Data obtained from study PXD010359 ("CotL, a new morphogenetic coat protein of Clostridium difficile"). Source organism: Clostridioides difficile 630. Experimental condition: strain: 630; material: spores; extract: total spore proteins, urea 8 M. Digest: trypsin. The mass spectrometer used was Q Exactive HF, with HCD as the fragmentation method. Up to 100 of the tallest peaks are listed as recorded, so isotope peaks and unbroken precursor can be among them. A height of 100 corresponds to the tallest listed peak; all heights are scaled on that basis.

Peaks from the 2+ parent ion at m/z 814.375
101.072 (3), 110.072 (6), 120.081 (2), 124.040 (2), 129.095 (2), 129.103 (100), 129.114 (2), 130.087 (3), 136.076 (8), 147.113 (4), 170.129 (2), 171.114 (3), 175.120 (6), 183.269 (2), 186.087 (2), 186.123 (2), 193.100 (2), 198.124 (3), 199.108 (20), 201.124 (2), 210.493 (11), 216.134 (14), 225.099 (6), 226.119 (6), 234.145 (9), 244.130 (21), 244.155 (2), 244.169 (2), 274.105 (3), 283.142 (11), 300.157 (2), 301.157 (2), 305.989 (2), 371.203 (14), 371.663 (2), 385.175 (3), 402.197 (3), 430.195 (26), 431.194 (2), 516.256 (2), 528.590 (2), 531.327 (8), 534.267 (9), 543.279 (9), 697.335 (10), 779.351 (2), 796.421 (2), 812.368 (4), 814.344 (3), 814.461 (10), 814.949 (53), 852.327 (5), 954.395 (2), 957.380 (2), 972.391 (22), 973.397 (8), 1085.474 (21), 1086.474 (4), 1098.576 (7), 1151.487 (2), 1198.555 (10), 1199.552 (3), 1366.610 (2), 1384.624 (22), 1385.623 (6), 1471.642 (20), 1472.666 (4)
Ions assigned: 147.113: y1, 234.145: y2, 371.203: y3, 534.267: y4, 697.335: y5, 812.368: y6, 972.391: y7, 1085.474: y8, 1198.555: y9, 1384.624: y11, 1471.642: y12, 244.130: b2, 430.195: b4, 543.279: b5, 130.087: y1-NH3, 516.256: y4-H2O, 1366.610: y11-H2O, 226.119: b2-H2O, 283.142: b3-H2O, 129.103: a1, 216.134: a2, 402.197: a4, 225.099: int HS, 274.105: int SGE, 300.157: int GEL, 110.072: immonium H, 136.076: immonium Y, 431.194: b4 isotope, 973.397: y7 isotope, 1086.474: y8 isotope, 1199.552: y9 isotope, 1385.623: y11 isotope
Assignment: (cam)-VSGELLC(cam)DYYHSK - 0.85
Modified residues: carbamidomethylation on the N-terminus and carbamidomethylation on C7; Elemental formula: C71H106N18O24S; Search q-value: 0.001; From protein: L-threonine 3-dehydrogenase (CD630_17920, Q187A2); Position in protein: 147-159; Species: Clostridioides difficile; Neutral mass: 1626.735 Da